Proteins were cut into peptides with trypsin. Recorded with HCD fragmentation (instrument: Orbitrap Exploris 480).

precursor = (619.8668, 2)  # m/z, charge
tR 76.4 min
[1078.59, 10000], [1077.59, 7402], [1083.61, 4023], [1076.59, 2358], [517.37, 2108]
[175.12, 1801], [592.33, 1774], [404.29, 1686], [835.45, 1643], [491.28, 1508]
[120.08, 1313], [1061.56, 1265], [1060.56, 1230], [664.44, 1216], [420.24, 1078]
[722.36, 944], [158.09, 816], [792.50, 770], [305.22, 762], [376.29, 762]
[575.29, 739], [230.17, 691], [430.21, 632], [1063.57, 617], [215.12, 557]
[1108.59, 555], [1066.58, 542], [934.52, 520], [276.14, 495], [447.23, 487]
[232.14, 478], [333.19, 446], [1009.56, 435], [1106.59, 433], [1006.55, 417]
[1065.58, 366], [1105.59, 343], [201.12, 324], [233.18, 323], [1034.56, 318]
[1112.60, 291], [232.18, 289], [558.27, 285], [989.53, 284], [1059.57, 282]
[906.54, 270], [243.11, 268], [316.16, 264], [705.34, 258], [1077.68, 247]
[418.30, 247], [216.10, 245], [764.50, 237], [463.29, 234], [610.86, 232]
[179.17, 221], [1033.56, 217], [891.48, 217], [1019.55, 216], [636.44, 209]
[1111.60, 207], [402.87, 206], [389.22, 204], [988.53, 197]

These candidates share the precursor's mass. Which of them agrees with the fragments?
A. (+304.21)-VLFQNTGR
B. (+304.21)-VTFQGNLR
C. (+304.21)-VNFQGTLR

Pick A, (+304.21)-VLFQNTGR. Per candidate, the matched b and y ions number 12 for A, 3 for B and 3 for C.

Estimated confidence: 99%
Identified fragments: 175.12 [y1] | 232.14 [y2] | 333.19 [y3] | 447.23 [y4] | 575.29 [y5] | 722.36 [y6] | 835.45 [y7] | 404.29 [b1] | 517.37 [b2] | 664.44 [b3] | 792.50 [b4] | 906.54 [b5] | 158.09 [y1-17] | 215.12 [y2-17] | 316.16 [y3-17] | 430.21 [y4-17] | 558.27 [y5-17] | 705.34 [y6-17] | 376.29 [a1] | 636.44 [a3] | 764.50 [a4] | 610.86 [p-18(2+)] | 389.22 [LFQ internal] | 120.08 [immonium F] | 305.22 [whole tag]